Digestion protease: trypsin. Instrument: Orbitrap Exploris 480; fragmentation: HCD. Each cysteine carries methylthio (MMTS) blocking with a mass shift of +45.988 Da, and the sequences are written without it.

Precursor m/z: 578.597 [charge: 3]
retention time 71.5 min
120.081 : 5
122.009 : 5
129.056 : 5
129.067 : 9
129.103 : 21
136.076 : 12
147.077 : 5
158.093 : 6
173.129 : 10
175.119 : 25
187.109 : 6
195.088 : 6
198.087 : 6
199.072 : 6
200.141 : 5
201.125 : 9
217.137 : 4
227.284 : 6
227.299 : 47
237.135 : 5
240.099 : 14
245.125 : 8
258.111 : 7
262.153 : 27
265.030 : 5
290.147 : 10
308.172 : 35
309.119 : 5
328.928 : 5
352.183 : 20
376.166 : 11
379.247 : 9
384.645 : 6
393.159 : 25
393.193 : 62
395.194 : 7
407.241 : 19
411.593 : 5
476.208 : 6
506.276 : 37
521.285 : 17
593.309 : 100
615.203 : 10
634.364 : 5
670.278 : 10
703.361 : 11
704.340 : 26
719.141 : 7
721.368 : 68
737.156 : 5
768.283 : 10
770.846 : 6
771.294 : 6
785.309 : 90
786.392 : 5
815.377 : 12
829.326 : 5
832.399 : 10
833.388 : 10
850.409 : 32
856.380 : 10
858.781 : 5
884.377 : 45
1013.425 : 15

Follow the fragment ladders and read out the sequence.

The uncharged mass of the precursor at m/z 578.597 (3+) is 1732.769 Da.

The y series goes from the C-terminus, and its starting value is water plus a proton (19.018):
y1 175.119: +156.101 = R
y2 262.153: +87.034 = S
y3 393.193: +131.040 = M
y4 506.276: +113.083 = L/I
y5 593.309: +87.033 = S
y6 721.368: +128.059 = Q
y7 850.409: +129.041 = E
Remainder from the last y ion to MH+: 883.37 = a gap, not read here

Beginning at a proton (1.007), read the b ions from the N-terminus:
b 308.172: +307.165 = a gap, not read here
b 407.241: +99.069 = V
b 521.285: +114.044 = N
b 670.278: +148.993 = C(+45.99)
b 785.309: +115.031 = D
b 884.377: +99.068 = V
b 1013.425: +129.048 = E

What the steps support is [307.165]VNCDVEQSLMSR; they leave the rest open. Each L may be isoleucine.

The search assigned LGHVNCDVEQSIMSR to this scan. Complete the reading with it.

The gap of 307.165 is LGH, calculated 307.164.
Total: 1732.769 Da calculated, 1732.769 Da from the precursor.

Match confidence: very strong, 99%
Explained peaks: 158.093: y1-NH3; 173.129: int(SI-CO); 175.119: y1; 195.088: int(GH); 201.125: int(SI); 237.135: int(HV); 240.099: int(EQ-H2O); 245.125: y2-NH3; 258.111: int(EQ); 262.153: y2; 265.030: int(CD); 308.172: b3; 352.183: y6-H2O^2; 376.166: y3-NH3; 379.247: a4; 384.645: b7-NH3^2; 393.159: b7^2; 393.193: y3; 407.241: b4; 476.208: y12^3; 506.276: y4; 521.285: b5; 593.309: y5; 670.278: b6; 703.361: y6-H2O; 704.340: y6-NH3; 721.368: y6; 768.283: b7-NH3; 785.309: b7; 832.399: y7-H2O; 833.388: y7-NH3; 850.409: y7; 856.380: a8; 884.377: b8; 1013.425: b9